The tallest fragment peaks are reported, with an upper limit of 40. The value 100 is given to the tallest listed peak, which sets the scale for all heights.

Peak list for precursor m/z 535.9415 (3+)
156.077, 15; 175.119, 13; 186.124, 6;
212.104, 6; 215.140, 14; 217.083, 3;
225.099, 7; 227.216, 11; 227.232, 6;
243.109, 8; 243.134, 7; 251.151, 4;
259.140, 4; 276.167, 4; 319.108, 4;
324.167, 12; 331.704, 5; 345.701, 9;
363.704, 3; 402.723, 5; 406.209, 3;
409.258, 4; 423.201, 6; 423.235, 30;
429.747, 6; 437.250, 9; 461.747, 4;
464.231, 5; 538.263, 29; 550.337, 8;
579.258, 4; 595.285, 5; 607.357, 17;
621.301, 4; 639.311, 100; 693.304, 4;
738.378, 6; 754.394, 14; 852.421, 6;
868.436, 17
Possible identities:
1. VSHLLGM[Oxidation]NVTDFTR (prob. 0.99)
Mods: oxidation on M7; Monoisotopic mass: 1604.7981 Da; Share of listed intensity explained: 70%; Bonds covered: 11 of 13; Source protein: Myosin-9a isoform X1 (myh9a, A0A8M2BD16); Residues: 379-392; Measured neutral mass: 1604.803 Da
Labelled peaks: 175.119 -> y1, 217.083 -> internal TD, 225.099 -> internal SH, 251.151 -> internal HL, 259.140 -> y2-NH3, 276.167 -> y2, 319.108 -> internal GM[Oxidation]N, 324.167 -> b3, 406.209 -> y3-NH3, 409.258 -> a4, 423.235 -> y3, 437.250 -> b4, 538.263 -> y4, 550.337 -> b5, 607.357 -> b6, 621.301 -> y5-H2O, 639.311 -> y5, 738.378 -> y6, 754.394 -> b7, 852.421 -> y7, 868.436 -> b8

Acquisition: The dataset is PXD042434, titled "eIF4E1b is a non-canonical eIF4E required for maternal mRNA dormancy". Source species: Danio rerio. Cleaved with trypsin. Fragmentation | HCD.